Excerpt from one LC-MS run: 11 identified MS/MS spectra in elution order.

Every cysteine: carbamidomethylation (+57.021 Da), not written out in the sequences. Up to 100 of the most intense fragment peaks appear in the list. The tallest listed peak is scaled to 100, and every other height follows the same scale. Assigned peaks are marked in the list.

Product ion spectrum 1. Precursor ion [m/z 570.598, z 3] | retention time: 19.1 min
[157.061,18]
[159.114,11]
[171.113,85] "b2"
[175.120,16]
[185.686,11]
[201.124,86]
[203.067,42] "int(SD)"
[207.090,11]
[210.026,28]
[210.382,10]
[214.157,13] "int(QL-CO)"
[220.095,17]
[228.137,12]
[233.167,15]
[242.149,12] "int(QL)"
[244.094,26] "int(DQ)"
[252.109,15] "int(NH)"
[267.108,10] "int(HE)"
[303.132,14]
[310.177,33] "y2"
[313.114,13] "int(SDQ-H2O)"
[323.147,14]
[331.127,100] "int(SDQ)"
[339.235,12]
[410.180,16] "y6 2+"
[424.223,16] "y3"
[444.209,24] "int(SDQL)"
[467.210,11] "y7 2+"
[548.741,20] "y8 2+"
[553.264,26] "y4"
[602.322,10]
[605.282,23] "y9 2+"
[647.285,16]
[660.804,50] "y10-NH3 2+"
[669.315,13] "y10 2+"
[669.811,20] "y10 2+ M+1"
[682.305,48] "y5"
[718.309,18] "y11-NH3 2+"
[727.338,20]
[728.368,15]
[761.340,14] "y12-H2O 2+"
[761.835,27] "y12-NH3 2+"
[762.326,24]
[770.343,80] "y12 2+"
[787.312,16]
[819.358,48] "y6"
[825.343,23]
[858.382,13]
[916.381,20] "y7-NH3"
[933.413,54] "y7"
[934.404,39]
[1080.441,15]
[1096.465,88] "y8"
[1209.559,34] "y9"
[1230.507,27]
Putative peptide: AVSDQLYNHEENYK, probability 0.99
Modified residues: none; Formula: C74H108N20O27

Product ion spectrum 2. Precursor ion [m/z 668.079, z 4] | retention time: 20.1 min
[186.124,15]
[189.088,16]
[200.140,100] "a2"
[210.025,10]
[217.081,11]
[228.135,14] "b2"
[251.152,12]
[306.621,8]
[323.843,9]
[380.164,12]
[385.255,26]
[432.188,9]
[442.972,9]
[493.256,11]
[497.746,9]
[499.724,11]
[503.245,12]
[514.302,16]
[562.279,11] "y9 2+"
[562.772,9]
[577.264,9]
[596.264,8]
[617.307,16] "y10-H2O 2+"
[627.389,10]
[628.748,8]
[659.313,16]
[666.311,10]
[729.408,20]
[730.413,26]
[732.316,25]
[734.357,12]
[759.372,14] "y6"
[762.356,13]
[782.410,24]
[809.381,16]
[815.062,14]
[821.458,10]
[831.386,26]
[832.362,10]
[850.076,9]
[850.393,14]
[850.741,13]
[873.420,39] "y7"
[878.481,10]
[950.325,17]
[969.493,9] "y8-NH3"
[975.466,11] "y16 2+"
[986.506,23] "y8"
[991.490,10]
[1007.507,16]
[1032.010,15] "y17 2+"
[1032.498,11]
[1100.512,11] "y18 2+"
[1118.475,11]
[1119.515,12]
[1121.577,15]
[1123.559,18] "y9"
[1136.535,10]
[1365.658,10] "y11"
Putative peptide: NINQHINENNINQHINENNINR, probability 0.90
Modified residues: none; Formula: C108H173N41O39

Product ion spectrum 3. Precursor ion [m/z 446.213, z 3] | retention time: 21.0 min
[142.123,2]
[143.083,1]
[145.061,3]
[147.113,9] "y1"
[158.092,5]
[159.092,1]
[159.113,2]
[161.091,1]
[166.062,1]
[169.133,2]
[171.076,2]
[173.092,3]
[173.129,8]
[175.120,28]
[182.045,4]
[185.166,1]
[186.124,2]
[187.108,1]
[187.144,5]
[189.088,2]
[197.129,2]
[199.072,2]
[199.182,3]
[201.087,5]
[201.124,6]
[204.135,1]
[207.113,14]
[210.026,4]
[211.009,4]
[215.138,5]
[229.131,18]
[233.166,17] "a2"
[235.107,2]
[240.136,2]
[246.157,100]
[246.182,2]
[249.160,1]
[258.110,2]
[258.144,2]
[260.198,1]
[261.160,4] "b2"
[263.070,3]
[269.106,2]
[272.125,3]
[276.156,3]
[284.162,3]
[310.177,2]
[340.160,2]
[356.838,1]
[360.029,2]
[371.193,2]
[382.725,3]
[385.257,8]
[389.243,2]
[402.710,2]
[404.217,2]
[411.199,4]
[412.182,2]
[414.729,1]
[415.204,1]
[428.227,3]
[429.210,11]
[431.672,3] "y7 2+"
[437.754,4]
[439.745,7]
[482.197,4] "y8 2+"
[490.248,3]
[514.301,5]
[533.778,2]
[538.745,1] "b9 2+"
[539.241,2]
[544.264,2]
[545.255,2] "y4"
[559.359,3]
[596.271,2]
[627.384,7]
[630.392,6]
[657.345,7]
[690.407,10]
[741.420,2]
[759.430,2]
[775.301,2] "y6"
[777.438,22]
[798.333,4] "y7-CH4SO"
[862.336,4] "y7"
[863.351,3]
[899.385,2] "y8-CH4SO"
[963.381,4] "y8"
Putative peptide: FILTSDDHM[Oxidation]NK, probability 0.90
Modified residues: oxidation on M9; Formula: C57H89N15O20S

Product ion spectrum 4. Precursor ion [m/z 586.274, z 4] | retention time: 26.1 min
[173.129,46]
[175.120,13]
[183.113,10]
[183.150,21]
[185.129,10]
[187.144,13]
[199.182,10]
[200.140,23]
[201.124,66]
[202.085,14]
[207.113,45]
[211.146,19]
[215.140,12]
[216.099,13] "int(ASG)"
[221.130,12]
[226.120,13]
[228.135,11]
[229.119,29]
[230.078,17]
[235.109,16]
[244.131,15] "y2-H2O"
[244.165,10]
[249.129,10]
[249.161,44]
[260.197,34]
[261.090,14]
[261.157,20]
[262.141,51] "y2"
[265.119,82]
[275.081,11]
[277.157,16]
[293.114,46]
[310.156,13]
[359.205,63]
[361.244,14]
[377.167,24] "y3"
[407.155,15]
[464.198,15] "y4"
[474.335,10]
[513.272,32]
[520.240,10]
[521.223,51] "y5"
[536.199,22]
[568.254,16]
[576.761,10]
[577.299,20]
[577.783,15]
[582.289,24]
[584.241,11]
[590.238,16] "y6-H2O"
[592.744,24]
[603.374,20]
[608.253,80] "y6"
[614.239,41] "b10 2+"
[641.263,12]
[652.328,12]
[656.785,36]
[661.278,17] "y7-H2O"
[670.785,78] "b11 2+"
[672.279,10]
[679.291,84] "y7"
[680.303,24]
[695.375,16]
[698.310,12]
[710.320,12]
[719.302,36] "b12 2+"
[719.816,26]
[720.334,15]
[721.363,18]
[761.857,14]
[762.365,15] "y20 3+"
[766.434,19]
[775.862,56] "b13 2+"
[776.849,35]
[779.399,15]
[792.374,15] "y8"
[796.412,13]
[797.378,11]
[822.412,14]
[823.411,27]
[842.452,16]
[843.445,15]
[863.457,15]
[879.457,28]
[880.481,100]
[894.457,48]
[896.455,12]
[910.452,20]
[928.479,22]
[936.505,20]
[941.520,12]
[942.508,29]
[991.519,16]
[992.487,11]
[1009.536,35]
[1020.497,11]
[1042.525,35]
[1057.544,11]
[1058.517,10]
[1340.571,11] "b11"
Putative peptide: GVNCCTFHHNLPLIASGSDDK, probability 0.99
Modified residues: only the fixed ones; Formula: C98H152N30O33S2

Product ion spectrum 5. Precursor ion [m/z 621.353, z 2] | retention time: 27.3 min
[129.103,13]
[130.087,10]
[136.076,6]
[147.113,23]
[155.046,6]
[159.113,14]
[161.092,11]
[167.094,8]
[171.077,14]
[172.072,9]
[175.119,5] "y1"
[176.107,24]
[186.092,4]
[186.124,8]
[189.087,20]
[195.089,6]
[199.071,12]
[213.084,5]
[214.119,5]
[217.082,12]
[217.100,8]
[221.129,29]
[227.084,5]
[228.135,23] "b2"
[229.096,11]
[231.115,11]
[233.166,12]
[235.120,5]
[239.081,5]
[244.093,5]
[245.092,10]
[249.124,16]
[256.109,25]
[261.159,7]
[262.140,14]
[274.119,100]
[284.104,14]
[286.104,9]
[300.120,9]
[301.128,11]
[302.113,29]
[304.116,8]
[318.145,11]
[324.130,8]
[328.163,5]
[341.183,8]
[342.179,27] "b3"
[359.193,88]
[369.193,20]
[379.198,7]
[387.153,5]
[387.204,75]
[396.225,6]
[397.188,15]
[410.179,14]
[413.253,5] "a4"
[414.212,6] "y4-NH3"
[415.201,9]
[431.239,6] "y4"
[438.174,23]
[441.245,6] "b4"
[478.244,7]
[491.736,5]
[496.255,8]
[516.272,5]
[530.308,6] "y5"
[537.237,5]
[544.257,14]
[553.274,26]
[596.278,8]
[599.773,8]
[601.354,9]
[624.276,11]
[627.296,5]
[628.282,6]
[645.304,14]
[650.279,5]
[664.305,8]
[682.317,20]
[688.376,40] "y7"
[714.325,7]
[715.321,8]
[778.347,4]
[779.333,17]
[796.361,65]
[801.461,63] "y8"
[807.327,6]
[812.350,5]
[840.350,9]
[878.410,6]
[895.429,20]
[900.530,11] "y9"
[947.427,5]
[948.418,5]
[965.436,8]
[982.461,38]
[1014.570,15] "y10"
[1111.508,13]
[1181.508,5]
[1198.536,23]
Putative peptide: LNNVLSAVQGAR, probability 0.90
Modified residues: none; Formula: C52H92N18O17

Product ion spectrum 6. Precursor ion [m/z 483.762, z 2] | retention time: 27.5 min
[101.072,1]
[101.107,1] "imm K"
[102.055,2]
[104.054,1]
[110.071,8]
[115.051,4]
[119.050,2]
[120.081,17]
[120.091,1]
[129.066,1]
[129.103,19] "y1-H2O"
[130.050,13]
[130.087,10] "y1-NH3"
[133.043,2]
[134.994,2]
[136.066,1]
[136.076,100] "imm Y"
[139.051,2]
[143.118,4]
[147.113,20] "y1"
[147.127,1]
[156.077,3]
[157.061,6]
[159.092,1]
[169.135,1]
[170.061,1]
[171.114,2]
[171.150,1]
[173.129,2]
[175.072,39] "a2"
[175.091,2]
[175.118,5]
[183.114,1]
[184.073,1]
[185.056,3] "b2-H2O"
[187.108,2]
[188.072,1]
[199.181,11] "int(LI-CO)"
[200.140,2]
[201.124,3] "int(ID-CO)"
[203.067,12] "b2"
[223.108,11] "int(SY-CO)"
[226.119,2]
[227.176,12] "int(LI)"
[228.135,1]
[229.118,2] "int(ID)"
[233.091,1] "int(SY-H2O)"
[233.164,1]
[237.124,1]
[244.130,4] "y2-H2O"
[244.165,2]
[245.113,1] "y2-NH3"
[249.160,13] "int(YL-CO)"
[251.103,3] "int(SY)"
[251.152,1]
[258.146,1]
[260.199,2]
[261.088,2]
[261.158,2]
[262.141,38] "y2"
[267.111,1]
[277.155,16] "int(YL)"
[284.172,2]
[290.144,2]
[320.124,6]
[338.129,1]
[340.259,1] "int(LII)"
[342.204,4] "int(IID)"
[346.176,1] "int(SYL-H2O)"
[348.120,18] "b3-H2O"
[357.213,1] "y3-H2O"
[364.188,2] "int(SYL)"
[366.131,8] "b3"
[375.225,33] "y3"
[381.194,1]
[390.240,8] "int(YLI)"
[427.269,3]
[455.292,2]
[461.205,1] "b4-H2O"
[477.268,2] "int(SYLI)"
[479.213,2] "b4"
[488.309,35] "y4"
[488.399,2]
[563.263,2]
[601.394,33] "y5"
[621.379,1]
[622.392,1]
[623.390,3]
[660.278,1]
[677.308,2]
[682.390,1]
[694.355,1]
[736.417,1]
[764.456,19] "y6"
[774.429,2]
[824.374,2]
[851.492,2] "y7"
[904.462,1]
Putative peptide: DSYLIIDK, probability 0.99
Modified residues: none; Formula: C44H71N9O15
Likely also present: KINAPVFNCLDR (3+, m/z 482.92): 175.118 (y1), 290.144 (y2), 427.269 (b4), 563.263 (y4), 623.390 (b6), 677.308 (y5), 824.374 (y6)

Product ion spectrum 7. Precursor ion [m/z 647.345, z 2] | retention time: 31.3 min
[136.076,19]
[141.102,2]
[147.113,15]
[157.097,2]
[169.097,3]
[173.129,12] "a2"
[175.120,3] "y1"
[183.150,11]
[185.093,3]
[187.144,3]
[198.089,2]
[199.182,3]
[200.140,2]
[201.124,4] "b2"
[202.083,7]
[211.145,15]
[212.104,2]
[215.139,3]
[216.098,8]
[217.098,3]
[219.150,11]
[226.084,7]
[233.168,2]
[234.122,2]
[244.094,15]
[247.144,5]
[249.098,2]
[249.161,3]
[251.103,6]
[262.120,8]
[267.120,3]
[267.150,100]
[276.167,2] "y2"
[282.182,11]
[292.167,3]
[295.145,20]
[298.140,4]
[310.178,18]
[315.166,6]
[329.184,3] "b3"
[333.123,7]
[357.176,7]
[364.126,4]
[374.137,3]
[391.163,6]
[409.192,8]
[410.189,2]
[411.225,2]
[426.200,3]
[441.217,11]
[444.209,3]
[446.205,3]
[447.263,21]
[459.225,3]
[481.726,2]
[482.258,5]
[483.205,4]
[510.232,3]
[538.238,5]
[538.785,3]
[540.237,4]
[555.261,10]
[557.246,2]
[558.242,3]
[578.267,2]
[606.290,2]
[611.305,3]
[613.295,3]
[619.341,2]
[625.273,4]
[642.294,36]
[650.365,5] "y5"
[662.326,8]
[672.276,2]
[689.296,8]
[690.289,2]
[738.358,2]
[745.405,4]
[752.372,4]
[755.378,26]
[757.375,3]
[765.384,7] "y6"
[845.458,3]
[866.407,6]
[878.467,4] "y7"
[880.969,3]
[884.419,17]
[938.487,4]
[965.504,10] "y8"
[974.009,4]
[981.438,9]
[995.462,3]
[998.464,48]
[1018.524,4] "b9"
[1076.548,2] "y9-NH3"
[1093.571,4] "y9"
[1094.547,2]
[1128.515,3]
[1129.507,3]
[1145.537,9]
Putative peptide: SIQSLDFNITR, probability 0.90
Modified residues: none; Formula: C56H92N16O19
Likely also present: FFNELSNMYK (2+, m/z 646.81): 147.113 (y1), 295.145 (b2), 310.178 (y2), 441.217 (y3), 555.261 (y4), 642.294 (y5), 755.378 (y6), 884.419 (y7), 998.464 (y8), 1145.537 (y9)

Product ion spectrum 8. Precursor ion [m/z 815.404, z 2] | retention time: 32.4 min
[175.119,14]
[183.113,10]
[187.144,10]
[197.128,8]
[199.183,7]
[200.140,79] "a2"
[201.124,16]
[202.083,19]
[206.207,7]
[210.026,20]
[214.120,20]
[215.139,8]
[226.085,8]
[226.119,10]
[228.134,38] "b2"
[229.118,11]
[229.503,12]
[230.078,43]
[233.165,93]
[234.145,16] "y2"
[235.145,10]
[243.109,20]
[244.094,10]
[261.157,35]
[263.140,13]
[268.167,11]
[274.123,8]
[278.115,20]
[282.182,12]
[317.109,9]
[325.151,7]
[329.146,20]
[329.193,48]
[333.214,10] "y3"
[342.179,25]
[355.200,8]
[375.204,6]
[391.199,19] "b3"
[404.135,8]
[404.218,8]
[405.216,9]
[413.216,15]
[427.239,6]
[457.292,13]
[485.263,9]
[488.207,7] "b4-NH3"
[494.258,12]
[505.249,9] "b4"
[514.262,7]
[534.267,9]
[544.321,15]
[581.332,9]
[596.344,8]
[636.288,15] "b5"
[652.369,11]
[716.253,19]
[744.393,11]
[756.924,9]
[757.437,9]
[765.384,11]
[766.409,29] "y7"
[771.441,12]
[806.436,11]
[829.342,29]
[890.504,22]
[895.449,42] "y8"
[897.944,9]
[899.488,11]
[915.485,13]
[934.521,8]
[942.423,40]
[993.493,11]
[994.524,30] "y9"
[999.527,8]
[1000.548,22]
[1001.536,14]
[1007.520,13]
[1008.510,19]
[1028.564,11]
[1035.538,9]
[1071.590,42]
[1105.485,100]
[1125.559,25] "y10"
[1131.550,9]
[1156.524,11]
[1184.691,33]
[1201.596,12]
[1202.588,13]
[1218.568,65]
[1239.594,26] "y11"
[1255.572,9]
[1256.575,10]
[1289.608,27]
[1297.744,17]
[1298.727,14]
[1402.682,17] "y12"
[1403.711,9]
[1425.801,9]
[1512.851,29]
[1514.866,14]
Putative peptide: NLYNMVEGYNVVSK, probability 0.99
Modified residues: none; Formula: C72H112N18O23S

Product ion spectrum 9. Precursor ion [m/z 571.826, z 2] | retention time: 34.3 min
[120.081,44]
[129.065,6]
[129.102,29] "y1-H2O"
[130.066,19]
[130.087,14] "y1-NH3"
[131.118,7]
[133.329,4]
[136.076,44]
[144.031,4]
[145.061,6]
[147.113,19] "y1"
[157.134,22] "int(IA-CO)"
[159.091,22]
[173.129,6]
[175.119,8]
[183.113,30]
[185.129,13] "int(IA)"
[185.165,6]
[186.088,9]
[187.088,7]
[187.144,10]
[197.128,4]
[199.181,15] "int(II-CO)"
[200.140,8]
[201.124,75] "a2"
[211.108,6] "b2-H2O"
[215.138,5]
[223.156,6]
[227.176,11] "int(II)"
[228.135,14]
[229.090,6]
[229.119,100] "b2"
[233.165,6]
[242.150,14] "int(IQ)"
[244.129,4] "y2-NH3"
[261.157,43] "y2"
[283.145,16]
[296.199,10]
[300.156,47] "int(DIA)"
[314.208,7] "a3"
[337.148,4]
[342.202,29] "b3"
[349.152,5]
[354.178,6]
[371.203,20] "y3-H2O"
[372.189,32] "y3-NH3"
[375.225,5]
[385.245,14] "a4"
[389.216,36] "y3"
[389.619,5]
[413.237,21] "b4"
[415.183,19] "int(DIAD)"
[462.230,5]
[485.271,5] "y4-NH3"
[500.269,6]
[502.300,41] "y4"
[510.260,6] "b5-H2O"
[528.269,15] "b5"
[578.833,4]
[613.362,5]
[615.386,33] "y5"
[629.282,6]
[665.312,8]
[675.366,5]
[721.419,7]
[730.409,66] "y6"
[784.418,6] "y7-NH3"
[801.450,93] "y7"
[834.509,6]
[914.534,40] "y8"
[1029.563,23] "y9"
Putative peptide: LDIADIIQNK, probability 0.99
Modified residues: none; Formula: C50H87N13O17

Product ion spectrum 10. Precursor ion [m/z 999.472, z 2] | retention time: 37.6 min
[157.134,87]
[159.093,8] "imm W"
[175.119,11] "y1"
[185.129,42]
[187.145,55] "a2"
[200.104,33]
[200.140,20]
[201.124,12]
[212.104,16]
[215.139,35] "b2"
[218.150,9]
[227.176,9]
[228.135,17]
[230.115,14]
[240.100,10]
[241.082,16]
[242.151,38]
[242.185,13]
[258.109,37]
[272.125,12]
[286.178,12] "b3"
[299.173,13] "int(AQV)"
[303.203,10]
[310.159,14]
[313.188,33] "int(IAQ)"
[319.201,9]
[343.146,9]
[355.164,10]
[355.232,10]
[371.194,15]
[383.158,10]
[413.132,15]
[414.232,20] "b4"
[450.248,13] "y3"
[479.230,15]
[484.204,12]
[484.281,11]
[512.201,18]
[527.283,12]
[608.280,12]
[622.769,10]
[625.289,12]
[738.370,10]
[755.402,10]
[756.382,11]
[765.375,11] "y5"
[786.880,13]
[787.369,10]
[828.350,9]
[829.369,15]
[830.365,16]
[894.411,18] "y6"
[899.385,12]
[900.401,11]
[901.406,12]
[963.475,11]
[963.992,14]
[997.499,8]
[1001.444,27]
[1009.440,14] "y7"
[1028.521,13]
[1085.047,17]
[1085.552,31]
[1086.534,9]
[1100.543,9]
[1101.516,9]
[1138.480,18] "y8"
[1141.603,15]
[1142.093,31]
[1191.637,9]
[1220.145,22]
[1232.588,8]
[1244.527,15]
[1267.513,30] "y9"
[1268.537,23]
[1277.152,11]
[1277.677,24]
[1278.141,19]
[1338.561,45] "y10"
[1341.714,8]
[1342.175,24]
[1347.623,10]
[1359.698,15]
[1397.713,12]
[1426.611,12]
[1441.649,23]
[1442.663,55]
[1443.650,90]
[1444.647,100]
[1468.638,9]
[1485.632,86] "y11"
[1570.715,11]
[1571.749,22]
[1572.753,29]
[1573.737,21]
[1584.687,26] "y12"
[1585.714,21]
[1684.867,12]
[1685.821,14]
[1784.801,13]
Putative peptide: TIAQVFAEEDEWEQFR, probability 0.99
Modified residues: none; Formula: C90H128N22O30

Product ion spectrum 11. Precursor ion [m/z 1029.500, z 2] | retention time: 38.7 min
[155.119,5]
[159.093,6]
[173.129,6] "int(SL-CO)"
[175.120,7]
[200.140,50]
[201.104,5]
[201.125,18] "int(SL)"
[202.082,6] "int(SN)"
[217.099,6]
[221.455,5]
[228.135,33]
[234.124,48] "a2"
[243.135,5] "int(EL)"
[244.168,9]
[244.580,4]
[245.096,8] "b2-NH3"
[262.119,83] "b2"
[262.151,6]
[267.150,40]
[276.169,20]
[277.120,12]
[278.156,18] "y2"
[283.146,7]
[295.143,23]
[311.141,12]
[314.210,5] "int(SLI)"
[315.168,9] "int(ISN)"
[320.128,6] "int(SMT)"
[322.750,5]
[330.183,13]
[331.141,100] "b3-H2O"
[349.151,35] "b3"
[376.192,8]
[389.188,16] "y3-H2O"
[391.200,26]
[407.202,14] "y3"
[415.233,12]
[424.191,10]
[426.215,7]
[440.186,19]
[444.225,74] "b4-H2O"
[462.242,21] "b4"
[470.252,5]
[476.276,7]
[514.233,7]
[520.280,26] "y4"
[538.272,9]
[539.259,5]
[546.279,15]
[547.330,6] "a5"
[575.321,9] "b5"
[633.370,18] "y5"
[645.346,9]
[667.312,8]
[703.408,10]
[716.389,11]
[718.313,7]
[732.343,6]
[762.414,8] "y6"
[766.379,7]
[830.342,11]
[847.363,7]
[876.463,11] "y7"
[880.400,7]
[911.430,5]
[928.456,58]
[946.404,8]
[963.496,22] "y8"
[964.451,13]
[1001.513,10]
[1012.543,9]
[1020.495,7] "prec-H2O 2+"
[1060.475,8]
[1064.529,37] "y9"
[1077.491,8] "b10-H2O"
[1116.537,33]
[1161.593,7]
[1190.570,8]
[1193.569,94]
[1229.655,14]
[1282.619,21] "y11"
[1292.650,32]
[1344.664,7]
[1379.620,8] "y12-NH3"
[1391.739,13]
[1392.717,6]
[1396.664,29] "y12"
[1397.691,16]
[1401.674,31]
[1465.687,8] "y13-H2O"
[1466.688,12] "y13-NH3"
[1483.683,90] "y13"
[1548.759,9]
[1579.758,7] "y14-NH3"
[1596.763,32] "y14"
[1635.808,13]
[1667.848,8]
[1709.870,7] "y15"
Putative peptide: NFSLISNSMTSNELLEMK, probability 0.99
Modified residues: none; Formula: C87H144N22O31S2

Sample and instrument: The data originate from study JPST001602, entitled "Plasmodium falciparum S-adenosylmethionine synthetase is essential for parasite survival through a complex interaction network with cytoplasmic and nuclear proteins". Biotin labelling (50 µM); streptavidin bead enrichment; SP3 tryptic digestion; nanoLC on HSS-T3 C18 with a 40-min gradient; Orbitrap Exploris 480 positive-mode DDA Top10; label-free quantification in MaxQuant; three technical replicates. Protein digestion was performed with trypsin. Fragment ions were generated by HCD.